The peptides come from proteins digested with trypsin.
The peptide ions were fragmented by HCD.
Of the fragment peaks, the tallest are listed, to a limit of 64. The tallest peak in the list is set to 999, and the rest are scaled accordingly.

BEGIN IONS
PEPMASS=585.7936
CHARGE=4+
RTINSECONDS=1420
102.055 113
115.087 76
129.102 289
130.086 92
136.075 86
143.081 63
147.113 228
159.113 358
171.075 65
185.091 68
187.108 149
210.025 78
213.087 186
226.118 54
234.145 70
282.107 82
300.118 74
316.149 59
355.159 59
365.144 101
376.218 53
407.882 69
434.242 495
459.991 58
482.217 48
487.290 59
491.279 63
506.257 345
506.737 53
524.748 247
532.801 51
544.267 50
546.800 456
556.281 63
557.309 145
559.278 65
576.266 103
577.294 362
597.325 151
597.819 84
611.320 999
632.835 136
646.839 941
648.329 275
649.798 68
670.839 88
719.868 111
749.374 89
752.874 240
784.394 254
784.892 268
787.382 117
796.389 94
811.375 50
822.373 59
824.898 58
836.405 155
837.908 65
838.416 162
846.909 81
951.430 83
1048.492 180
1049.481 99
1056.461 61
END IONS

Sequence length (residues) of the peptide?
It contains 24 residues.

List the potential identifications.
1. RSRVAPAEPQEAPDSTAAGGSASK - 0.99

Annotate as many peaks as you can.
611.320: b11(2+) | 646.839: b12(2+) | 434.242: b8(2+) | 546.800: b10(2+) | 577.294: y7 | 506.257: y6 | 129.102: y1-H2O | 648.329: y8 | 524.748: y12(2+) | 752.874: b14(2+) | 147.113: y1 | 213.087: internal-PD | 1048.492: y12 | 838.416: b16-NH3(2+) | 836.405: y10 | 787.382: b15-H2O(2+) | 102.055: imm E | 796.389: b15(2+) | 130.086: y1-NH3 | 749.374: y9 | 951.430: y11 | 282.107: internal-PDS-H2O | 846.909: b16(2+) | 115.087: internal-AA-CO | 300.118: internal-PDS | 234.145: y2 | 407.882: b11(3+) | 185.091: internal-PD-CO | 559.278: y7-H2O | 837.908: b16-H2O(2+) | 143.081: internal-AA | 355.159: internal-EPQ | 226.118: internal-PQ